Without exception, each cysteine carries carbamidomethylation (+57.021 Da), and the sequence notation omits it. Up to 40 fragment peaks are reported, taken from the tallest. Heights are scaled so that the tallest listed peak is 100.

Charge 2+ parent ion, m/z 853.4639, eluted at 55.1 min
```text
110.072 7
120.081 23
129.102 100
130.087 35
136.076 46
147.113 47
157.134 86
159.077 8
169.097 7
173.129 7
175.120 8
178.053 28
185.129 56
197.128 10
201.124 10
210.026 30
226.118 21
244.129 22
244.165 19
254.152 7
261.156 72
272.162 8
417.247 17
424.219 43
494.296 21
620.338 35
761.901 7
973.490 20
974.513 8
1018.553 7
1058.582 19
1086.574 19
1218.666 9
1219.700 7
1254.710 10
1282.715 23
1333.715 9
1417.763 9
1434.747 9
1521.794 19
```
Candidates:
- ALSTDSIERLPVYNK (99%)
Modifications: none; Calculated mass: 1704.9046 Da; Bond coverage: 10 of 14; From protein: [Pyruvate dehydrogenase (acetyl-transferring)] kinase isozyme 1, mitochondrial (PDK1, Q15118); Protein positions: 391-405; Precursor neutral mass: 1704.913 Da
Matched peaks: 129.102: y1-18, 130.087: y1-17, 136.076: imm Y, 147.113: y1, 157.134: a2, 173.129: int(LS-28), 185.129: b2, 197.128: int(PV), 201.124: int(LS), 244.129: y2-17, 244.165: a3, 254.152: b3-18, 261.156: y2, 272.162: b3, 424.219: y3, 620.338: y5, 973.490: b9, 1018.553: y8, 1058.582: a10, 1086.574: b10, 1218.666: y10, 1254.710: a12, 1282.715: b12, 1333.715: y11, 1434.747: y12, 1521.794: y13

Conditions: Sample from Homo sapiens. The sample: material: colon tissue; method: LC-MS/MS, Q Exactive HF. Protease for the digest: trypsin. Tandem mass spectra were obtained by HCD.